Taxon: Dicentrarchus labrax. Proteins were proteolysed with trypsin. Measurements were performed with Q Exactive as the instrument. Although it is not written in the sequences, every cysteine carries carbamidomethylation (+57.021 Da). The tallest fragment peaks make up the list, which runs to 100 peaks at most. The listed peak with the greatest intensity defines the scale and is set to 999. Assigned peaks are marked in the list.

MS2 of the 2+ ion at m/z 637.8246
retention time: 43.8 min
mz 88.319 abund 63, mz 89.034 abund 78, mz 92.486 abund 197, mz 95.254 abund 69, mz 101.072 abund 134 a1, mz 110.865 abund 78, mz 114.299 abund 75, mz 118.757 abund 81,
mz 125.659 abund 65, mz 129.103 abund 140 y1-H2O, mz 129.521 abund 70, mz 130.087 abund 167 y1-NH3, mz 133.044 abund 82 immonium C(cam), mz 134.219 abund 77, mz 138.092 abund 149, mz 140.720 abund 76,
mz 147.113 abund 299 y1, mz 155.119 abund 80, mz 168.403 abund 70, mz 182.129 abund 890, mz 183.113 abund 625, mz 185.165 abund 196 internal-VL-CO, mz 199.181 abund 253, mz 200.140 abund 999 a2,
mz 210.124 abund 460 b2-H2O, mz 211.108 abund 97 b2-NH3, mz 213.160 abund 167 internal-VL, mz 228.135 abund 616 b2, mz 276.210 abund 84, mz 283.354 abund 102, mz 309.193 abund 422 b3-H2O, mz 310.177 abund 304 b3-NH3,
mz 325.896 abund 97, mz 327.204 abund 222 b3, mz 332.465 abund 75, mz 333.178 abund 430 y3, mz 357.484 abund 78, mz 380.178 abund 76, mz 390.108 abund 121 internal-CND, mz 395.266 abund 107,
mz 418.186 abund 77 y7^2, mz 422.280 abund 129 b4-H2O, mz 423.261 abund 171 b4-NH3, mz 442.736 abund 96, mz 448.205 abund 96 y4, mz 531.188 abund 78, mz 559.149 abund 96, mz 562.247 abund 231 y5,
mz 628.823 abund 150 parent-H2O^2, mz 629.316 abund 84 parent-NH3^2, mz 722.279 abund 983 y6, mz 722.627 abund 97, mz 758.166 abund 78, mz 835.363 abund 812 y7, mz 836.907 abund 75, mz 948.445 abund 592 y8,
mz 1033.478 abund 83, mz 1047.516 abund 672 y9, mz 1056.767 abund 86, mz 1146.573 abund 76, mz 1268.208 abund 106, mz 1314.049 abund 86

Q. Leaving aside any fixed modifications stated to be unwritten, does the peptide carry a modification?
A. The answer is no.

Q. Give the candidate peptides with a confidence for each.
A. QVVLICNDGEK, 99%

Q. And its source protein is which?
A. Probable imidazolonepropionase (amdhd1, A0A8P4KDE5), residues 14 to 24.

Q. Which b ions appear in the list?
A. b2 and b3.

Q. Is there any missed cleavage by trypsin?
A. No missed cleavages.

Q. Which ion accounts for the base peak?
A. The ion a2 gives the peak at m/z 200.140; it corresponds to the first 2 residues (QV), charge 1+, minus CO.